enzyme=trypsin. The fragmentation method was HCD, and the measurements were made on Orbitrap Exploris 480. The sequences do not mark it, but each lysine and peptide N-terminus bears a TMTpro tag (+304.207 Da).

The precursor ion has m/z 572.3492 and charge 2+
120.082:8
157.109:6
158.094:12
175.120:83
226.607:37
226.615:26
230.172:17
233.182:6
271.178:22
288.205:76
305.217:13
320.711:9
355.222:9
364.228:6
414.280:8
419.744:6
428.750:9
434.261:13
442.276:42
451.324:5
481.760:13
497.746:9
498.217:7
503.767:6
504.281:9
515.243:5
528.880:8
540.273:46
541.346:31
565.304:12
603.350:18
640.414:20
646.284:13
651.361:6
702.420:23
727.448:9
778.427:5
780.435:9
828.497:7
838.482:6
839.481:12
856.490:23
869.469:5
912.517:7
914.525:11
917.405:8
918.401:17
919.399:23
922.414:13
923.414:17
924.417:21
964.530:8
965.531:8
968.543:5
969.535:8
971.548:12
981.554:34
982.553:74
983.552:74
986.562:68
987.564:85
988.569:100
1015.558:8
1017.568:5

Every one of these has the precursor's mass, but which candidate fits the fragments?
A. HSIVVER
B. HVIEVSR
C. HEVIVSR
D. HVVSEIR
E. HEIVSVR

Candidate D. The number of matched b and y ions is 3 for A, 5 for B, 3 for C, 12 for D and 3 for E.

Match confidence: 99%
Peaks accounted for: 175.120 (y1+), 288.205 (y2+), 442.276 (b1+), 541.346 (b2+), 856.490 (b5+), 702.420 (y6+), 271.178 (y2-NH3+), 640.414 (b3+), 603.350 (y5+), 305.217 (tag ion), 158.094 (y1-NH3+), 504.281 (y4+), 727.448 (b4+), 355.222 (b4-H2O++), 428.750 (b5++), 414.280 (a1+), 828.497 (a5+), 838.482 (b5-H2O+), 419.744 (b5-H2O++), 157.109 (y1-H2O+), 364.228 (b4++)